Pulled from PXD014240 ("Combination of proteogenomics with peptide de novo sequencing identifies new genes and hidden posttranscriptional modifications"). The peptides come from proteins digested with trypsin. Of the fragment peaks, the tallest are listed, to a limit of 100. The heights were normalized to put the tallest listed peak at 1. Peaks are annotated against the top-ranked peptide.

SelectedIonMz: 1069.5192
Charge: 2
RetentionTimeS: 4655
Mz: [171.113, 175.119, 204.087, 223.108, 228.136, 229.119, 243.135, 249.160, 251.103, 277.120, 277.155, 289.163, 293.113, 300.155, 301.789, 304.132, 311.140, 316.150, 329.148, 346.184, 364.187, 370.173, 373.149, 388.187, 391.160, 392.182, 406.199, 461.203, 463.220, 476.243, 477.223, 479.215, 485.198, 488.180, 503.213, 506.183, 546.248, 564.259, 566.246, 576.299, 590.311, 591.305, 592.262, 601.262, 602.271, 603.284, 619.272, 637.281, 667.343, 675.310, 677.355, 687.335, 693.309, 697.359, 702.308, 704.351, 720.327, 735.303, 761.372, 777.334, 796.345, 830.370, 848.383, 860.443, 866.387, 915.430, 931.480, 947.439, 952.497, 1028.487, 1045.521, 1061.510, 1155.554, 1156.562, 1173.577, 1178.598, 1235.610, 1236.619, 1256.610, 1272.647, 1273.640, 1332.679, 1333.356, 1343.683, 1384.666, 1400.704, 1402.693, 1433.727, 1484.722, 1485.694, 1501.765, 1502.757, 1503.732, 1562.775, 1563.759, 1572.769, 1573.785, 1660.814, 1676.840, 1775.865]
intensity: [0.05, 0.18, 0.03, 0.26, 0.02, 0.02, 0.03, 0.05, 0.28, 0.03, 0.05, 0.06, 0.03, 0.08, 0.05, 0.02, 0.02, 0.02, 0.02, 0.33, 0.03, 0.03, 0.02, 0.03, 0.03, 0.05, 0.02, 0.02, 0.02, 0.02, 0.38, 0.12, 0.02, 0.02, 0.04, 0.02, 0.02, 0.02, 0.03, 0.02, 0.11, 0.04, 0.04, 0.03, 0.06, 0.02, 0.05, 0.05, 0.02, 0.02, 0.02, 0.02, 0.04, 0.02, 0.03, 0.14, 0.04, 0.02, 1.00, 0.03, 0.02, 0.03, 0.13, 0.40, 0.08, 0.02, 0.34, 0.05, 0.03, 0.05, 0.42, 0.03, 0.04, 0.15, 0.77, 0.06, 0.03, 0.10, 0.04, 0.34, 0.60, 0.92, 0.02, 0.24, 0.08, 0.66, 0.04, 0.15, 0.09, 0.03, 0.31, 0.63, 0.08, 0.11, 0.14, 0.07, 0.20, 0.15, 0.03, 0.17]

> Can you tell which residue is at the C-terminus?
R, that is, arginine.

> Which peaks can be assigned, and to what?
761.37 is y7 | 1173.58 is y11 | 1400.70 is y14 | 1045.52 is y10 | 860.44 is y8 | 477.22 is y4 | 931.48 is y9 | 1272.65 is y12 | 346.18 is y3 | 1501.77 is y15 | 251.10 is b2 | 223.11 is a2 | 1343.68 is y13 | 175.12 is y1 | 1156.56 is y11-NH3 | 704.35 is y6 | 848.38 is b9-H2O | 479.22 is b4 | 590.31 is y5 | 1484.72 is y15-NH3 | 866.39 is b9 | 289.16 is y2 | 619.27 is b6-H2O | 277.16 is internal YI | 249.16 is internal YI-CO | 637.28 is b6 | 947.44 is b10-H2O | 1028.49 is y10-NH3 | 392.18 is internal YID | 720.33 is b7-H2O | 566.25 is b5 | 777.33 is b8-H2O | 364.19 is b3 | 228.14 is internal VQ | 461.20 is b4-H2O | 316.15 is internal IDS | 229.12 is internal ID

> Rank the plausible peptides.
SYIDSATGAVQNAVGNIMGNR
Match probability: 99%
Alternatives: none found
Apparently also in the isolation window: GIEYLETPGPEYLSLTAER (2+, m/z 1069.54): 171.11 is b2 | 300.16 is b3 | 463.22 is b4 | 476.24 is y4 | 576.30 is b5 | 1178.60 is y10 | 1332.68 is y12 | 1433.73 is y13 | 1562.78 is y14